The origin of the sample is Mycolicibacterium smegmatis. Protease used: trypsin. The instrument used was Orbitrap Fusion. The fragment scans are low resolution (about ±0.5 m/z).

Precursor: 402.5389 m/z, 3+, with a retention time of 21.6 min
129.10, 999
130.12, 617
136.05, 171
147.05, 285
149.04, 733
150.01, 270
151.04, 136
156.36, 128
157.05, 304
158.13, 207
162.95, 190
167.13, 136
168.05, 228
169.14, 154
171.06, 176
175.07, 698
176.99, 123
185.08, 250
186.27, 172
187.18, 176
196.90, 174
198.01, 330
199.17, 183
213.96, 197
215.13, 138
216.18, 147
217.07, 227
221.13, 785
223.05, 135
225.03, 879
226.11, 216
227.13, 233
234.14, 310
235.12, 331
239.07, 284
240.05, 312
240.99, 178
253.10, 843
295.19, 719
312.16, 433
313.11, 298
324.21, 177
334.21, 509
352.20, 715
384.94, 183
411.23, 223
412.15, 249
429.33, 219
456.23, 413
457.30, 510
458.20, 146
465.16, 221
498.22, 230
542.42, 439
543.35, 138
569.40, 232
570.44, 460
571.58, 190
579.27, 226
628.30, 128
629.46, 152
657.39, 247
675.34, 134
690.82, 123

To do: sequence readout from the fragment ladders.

The precursor, m/z 402.5389 with charge state 3+, has neutral mass 1204.595 Da.

y series, C-terminal end first, starting from the mass of water plus a proton (19.018):
y1 175.07: +156.05 = R
y2 312.16: +137.09 = H
y3 411.23: +99.07 = V
y4 498.22: +86.99 = S
Remaining mass between the last y ion and MH+: 707.38 = a gap (residues unknown)

b series, read from the N-terminus, beginning at a proton (1.007):
b2 253.10: +252.09 = a gap, perhaps D + H
b3 352.20: +99.10 = V
b4 465.16: +112.96 = L/I
b5 579.27: +114.11 = N

Joining the ladders at b 579.27 and y 498.22: 129.12 = E

So far the sequence reads {252.09}VLNESVHR, with masses in place of the unread parts. Leu and Ile weigh the same, so both are written L.

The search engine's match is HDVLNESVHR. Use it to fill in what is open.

252.09: HD, 252.086 by calculation
The whole peptide comes to 1204.595 Da, against 1204.595 measured.

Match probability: 99%
Peaks accounted for: y1-H2O+ or y2++ = 157.05, y1+ = 175.07, a2+ = 225.03, b2+ = 253.10, y2+ = 312.16, a3+ = 324.21, b3+ = 352.20, y3+ = 411.23, b4+ = 465.16, y4+ = 498.22, b5+ = 579.27